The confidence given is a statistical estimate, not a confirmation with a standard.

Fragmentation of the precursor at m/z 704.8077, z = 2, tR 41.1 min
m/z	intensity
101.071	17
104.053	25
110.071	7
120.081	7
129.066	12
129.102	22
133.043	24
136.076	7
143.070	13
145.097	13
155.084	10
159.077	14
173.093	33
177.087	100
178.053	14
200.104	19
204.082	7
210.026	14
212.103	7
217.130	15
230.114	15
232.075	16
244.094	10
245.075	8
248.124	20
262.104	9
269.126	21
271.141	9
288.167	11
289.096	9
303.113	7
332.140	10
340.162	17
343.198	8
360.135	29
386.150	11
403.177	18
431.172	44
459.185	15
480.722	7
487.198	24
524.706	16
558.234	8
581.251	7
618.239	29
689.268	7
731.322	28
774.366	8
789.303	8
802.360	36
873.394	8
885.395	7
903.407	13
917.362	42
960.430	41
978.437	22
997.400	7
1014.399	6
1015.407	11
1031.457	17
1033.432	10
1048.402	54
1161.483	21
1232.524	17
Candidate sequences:
  GAAC[Carbamidomethyl]APTC[Carbamidomethyl]QMLATG (prob. 0.99)
Precursor error: +4.5 ppm
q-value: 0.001
Taxon: Homo sapiens
Measured neutral mass: 1407.601 Da
Peak assignments:
m/z 177.09: y2
m/z 248.12: y3
m/z 978.44: y9
m/z 129.07: b2
m/z 200.10: b3
m/z 360.14: b4
m/z 431.17: b5
m/z 789.30: b8
m/z 917.36: b9
m/z 1048.40: b10
m/z 1161.48: b11
m/z 1232.52: b12
m/z 159.08: y2-18
m/z 230.11: y3-18
m/z 343.20: y4-18
m/z 960.43: y9-18
m/z 1031.46: y10-18
m/z 101.07: a2
m/z 332.14: a4
m/z 403.18: a5
m/z 145.10: int AT-28
m/z 173.09: int AT
m/z 204.08: int AC[Carbamidomethyl]-28
m/z 232.08: int AC[Carbamidomethyl]
m/z 289.10: int C[Carbamidomethyl]Q
m/z 303.11: int AAC[Carbamidomethyl]
m/z 487.20: int PTC[Carbamidomethyl]Q
m/z 618.24: int PTC[Carbamidomethyl]QM
m/z 731.32: int PTC[Carbamidomethyl]QML
m/z 104.05: imm(M)
m/z 133.04: imm(C(cam))

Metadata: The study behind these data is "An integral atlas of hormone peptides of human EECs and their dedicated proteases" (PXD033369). The sample was taken from Homo sapiens. Lysates: urea lysis, methanol/chloroform peptide extraction; supernatants acidified. Reduction/alkylation, Oasis HLB SPE. Nano-LC C18 (Poroshell 50 cm), 95 min gradient, Orbitrap Exploris 480 DDA, stepped HCD. The sample: genotype: wild type. No digest: the peptides were measured without adding a protease. Instrument = Orbitrap Exploris 480.